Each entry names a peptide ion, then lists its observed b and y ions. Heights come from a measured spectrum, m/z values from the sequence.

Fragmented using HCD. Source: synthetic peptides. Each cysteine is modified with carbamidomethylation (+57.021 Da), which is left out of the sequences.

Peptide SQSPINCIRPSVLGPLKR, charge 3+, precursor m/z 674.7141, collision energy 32
175.119 (I=13) = y1
216.098 (I=49) = b2
303.130 (I=15) = b3
561.859 (I=6) = y10²⁺
618.401 (I=4) = y11²⁺
698.416 (I=8) = y12²⁺
755.438 (I=29) = y13²⁺
811.980 (I=11) = y14²⁺
860.506 (I=94) = y15²⁺
904.022 (I=100) = y16²⁺
966.609 (I=3) = y9

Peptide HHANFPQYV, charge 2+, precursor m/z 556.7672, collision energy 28
118.086 (I=7) = y1
275.125 (I=15) = b2
281.150 (I=54) = y2
304.140 (I=6) = b5²⁺
352.667 (I=23) = b6²⁺
416.696 (I=27) = b7²⁺
460.205 (I=12) = b4
498.228 (I=11) = b8²⁺
506.261 (I=20) = y4
607.274 (I=85) = b5
704.326 (I=7) = b6
832.385 (I=100) = b7
995.448 (I=7) = b8

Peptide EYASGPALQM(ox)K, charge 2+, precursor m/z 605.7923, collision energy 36
147.113 (I=32) = y1
293.113 (I=99) = b2
294.148 (I=70) = y2
352.194 (I=92) = y6²⁺
364.150 (I=17) = b3
380.705 (I=20) = y7²⁺
422.207 (I=40) = y3
535.291 (I=78) = y4
606.328 (I=61) = y5
703.381 (I=100) = y6
760.402 (I=91) = y7
847.434 (I=79) = y8
918.471 (I=54) = y9

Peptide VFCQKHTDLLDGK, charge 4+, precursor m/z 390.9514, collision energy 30
147.113 (I=35) = y1
204.134 (I=100) = y2
247.144 (I=10) = b2
301.150 (I=9) = b7³⁺
319.161 (I=52) = y3
339.492 (I=3) = b8³⁺
432.245 (I=22) = y4
438.887 (I=3) = y11³⁺
449.735 (I=2) = y8²⁺
451.221 (I=2) = b7²⁺
487.910 (I=11) = y12³⁺
508.735 (I=43) = b8²⁺
545.329 (I=14) = y5
657.827 (I=14) = y11²⁺
660.356 (I=14) = y6
761.404 (I=7) = y7
898.463 (I=7) = y8
1016.462 (I=2) = b8

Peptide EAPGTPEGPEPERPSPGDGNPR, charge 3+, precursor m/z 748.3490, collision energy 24
201.087 (I=6) = b2
272.172 (I=1) = y2
298.140 (I=1) = b3
355.161 (I=1) = b4
356.672 (I=2) = y7²⁺
443.236 (I=16) = y4
448.715 (I=1) = y9²⁺
456.209 (I=13) = b5
526.765 (I=3) = y10²⁺
553.262 (I=1) = b6
591.286 (I=1) = y11²⁺
639.813 (I=24) = y12²⁺
704.334 (I=2) = y13²⁺
712.337 (I=2) = y7
739.326 (I=5) = b8
752.861 (I=21) = y14²⁺
766.355 (I=1) = b15²⁺
781.371 (I=45) = y15²⁺
845.893 (I=6) = y16²⁺
894.419 (I=100) = y17²⁺
896.422 (I=4) = y9
944.943 (I=3) = y18²⁺
965.421 (I=2) = b10
973.454 (I=7) = y19²⁺
1021.980 (I=13) = y20²⁺